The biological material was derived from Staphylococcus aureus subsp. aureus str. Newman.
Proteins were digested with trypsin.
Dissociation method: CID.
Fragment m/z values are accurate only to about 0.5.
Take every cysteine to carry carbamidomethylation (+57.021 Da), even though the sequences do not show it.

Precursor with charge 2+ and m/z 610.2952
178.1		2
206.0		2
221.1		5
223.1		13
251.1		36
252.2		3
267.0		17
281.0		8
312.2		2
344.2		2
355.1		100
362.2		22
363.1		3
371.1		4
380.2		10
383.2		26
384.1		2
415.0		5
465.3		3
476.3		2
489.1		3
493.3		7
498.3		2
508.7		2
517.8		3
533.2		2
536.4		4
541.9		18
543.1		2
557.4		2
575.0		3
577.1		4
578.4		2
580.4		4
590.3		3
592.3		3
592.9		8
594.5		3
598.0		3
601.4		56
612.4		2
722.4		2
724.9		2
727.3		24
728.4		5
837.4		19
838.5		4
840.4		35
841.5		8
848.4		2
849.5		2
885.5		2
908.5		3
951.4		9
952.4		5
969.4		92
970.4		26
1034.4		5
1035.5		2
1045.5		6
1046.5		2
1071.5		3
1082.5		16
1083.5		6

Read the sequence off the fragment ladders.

Neutral mass 1218.576 Da (precursor m/z 610.2952, 2+).

Series: y; read from: C-terminus; start: water plus a proton (19.018):
y2 312.2: +293.2 = possibly H + R (order not shown)
y3 383.2: +71.0 = A
y4 498.3: +115.1 = D
y6 727.3: +229.0 = possibly D + N, or K/Q + T (order not shown)
y7 840.4: +113.1 = L/I
y8 969.4: +129.0 = E
y9 1082.5: +113.1 = L/I
Delta (MH+ - last y): 137.1 = H

Stepping through the b ions from the N-terminus, beginning from a proton (1.007):
b2 251.1: +250.1 = possibly H + L/I, or S + Y (order not shown)
b3 380.2: +129.1 = E
b4 493.3: +113.1 = L/I
b6 722.4: +229.1 = possibly D + N, or K/Q + T (order not shown)
b7 837.4: +115.0 = D
b8 908.5: +71.1 = A
b9 1045.5: +137.0 = H
Final b -> MH+ less water: 156.1 = R

These steps get as far as HLEL<229.1>DAHR, leaving the gaps open. L is written for L/I.

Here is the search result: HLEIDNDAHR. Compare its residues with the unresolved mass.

229.1 = DN (calculated 229.070)
The whole peptide comes to 1218.574 Da, against 1218.576 measured.

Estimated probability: 99%
Peak identities:
| m/z | ion |
|---|---|
| 969.4 | y8 |
| 601.4 | precursor-18^2+ |
| 251.1 | b2 |
| 840.4 | y7 |
| 970.4 | y8 13C |
| 383.2 | y3 |
| 727.3 | y6 |
| 362.2 | b3-18 |
| 837.4 | b7 |
| 541.9 | y9^2+ |
| 1082.5 | y9 |
| 223.1 | a2 |
| 380.2 | b3 |
| 951.4 | y8-18 |
| 841.5 | y7 13C |
| 493.3 | b4 |
| 1083.5 | y9 13C |
| 1045.5 | b9 |
| 728.4 | y6 13C |
| 838.5 | b7 13C |
| 580.4 | a5 |
| 465.3 | a4 |
| 908.5 | b8 |
| 590.3 | b5-18 |
| 498.3 | y4 |
| 384.1 | y3 13C |
| 312.2 | y2 |
| 1046.5 | b9 13C |
| 722.4 | b6 |